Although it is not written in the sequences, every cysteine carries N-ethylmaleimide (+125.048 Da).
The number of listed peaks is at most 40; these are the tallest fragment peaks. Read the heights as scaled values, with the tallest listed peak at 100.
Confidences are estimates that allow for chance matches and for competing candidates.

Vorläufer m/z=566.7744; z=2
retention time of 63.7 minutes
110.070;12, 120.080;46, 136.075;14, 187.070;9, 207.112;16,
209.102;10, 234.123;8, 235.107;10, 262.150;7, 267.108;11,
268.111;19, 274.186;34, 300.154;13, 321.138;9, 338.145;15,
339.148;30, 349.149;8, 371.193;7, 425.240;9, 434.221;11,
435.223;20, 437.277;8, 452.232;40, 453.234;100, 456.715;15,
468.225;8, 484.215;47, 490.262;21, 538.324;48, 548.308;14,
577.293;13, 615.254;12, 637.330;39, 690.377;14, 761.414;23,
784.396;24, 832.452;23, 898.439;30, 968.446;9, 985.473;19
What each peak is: y2 274.19, y4 490.26, y5 637.33, y6 784.40, y7 898.44, y8 985.47, b2 235.11, b3 349.15, y8-17 968.45, a2 207.11, Imm-F 120.08
Matches:
1) FSNFFTDVR | 0.99
Modifications: none
Theoretical neutral mass: 1131.5349 Da
Error: -0.6 ppm
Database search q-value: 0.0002
Order not fixed by the main ion series: T6-D7, V8-R9

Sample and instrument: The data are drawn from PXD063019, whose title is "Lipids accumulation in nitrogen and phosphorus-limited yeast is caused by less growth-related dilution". The study covers Yarrowia lipolytica and Rhodotorula toruloides. Enzyme used for proteolysis: trypsin. The technique used to fragment the peptides was HCD.